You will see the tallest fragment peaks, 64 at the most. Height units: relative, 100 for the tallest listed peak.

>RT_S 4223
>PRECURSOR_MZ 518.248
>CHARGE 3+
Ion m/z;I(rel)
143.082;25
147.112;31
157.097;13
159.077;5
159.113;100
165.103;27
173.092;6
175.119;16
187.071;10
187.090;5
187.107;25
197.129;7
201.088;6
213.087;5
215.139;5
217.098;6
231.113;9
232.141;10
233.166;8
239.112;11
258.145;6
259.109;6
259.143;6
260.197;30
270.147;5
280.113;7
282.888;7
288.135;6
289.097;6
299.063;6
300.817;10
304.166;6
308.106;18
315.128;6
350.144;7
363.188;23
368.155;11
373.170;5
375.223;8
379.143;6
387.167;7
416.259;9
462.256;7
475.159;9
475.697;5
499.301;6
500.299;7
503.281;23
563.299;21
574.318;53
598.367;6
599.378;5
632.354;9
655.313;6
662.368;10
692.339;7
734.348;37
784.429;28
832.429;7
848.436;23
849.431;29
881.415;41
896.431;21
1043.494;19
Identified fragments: 147.112 y(1) +K, 363.188 y(3) +SE, 462.256 y(4) +V, 563.299 y(5) +T, 692.339 y(6) +E, 896.431 y(8) +GF, 1043.494 y(9) +F, 143.082 b(2) +AA, 373.170 b(4) +ET, 258.145 y(2)-18, 173.092 y(3)-18^2+
Likeliest peptide: AAETHFGFETVSEK - confident
Molecular formula: C69H101N17O24
Calculated mass: 1551.7205 Da
Intensity explained: 19%
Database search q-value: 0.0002
Order taken from the database: E3-T4, G7-F8, S12-E13

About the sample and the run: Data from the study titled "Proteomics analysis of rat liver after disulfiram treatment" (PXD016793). Source species: Rattus norvegicus. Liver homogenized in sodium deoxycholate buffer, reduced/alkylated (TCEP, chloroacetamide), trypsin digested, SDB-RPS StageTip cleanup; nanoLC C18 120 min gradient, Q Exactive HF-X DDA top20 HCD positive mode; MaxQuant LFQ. Recorded for this sample: strain: Sprague-Dawley; material: liver; treatment: disulfiram; dose: 100 mg/kg body weight; medium: standard diet; time: 12 weeks. The digesting enzyme was trypsin. Ions fragmented via HCD.